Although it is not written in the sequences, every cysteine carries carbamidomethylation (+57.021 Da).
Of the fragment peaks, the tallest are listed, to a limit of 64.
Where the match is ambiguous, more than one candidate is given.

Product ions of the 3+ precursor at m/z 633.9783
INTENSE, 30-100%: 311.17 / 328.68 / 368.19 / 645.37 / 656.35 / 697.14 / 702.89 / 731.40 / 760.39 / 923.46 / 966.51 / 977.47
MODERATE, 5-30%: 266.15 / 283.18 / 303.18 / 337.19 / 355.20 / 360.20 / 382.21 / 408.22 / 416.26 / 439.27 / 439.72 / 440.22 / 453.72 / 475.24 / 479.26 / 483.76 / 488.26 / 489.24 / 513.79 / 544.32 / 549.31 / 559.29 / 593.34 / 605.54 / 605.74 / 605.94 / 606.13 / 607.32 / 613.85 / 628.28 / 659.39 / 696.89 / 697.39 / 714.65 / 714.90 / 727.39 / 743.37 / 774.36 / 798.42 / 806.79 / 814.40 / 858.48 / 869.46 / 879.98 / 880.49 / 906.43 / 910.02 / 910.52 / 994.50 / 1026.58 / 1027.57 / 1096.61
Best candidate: KRAEEEYAYDTQLQR - 99%
Monoisotopic mass: 1898.9123 Da
Intensity explained: 24%
Backbone bonds with an ion: 8 of 14
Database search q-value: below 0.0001
Protein: Kinetoplast-associated protein (MXAN_2297, Q1DA05)
Organism: Myxococcus xanthus
Observed mass: 1898.913 Da
Residues the ladder does not order: K1-E6, Q14-R15
Matched peaks: 303.18 [y2]; 416.26 [y3]; 544.32 [y4]; 645.37 [y5]; 760.39 [y6]; 923.46 [y7]; 994.50 [y8]; 743.37 [b6]; 906.43 [b7]; 453.72 [b7^2]; 977.47 [b8]; 489.24 [b8^2]; 628.28 [b10^2]
Probable co-eluting peptide: AAPAAPAAQPKPPAPAPEKPAAAKPAAAPAQAGGR, 5+, precursor 633.95. Ions: 311.17 [b4]; 360.20 [y4]; 382.21 [b5]; 479.26 [b6]; 488.26 [y5]; 559.29 [y6]; 656.35 [y7]; 727.39 [y8]; 798.42 [y9]; 869.46 [y10]; 966.51 [y11]

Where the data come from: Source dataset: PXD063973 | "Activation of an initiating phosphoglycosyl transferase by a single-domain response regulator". Taxon: Myxococcus xanthus DK 1622. Protein cleavage by trypsin. Measured on Orbitrap Exploris 480 (HCD).